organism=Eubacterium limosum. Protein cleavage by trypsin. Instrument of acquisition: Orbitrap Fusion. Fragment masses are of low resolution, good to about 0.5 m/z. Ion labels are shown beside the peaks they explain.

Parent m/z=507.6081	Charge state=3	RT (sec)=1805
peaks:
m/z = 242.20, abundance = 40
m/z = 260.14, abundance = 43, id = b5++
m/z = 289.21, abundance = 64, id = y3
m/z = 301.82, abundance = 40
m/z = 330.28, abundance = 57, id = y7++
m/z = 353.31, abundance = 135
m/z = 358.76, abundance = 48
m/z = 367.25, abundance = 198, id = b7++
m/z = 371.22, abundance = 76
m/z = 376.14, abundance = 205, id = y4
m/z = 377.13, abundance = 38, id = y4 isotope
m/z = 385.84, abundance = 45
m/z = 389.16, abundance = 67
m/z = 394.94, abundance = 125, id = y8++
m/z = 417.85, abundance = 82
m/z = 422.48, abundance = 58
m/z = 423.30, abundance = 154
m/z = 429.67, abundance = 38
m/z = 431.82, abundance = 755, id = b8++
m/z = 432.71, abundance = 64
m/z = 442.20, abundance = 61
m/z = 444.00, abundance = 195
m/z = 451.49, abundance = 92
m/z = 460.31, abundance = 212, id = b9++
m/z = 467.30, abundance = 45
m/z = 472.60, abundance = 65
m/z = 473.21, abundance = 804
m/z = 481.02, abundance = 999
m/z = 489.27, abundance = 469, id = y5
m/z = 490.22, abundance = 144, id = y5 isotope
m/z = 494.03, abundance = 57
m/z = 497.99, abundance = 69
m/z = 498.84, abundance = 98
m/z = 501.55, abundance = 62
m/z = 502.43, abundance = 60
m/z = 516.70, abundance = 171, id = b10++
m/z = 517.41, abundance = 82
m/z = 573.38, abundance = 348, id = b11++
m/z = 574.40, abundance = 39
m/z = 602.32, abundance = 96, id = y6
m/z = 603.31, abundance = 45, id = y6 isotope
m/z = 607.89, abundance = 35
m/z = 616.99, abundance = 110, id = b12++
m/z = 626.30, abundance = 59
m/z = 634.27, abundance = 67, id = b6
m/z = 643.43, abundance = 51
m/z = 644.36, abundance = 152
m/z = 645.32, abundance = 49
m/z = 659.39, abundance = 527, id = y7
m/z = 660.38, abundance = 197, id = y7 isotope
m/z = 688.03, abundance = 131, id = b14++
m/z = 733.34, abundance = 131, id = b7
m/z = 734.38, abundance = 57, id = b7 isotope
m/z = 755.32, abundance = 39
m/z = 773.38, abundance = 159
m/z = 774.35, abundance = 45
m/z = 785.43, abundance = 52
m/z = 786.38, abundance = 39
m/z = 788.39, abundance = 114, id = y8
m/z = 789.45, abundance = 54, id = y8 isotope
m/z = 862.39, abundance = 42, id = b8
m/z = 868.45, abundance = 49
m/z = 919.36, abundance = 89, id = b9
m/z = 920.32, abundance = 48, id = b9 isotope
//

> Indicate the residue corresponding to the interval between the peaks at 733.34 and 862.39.
A residue mass of 129.04, that of glutamate (E), matches the observed gap of 129.05.

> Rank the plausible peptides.
NGHIPDVEGIISAAK [0.99]

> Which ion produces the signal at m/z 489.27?
m/z 489.27 corresponds to y5, i.e. the last 5 residues (ISAAK), charge 1+.

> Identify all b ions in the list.
b5, b6, b7, b8, b9, b10, b11, b12 and b14.

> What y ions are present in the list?
y3, y4, y5, y6, y7 and y8.

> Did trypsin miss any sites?
No site was missed.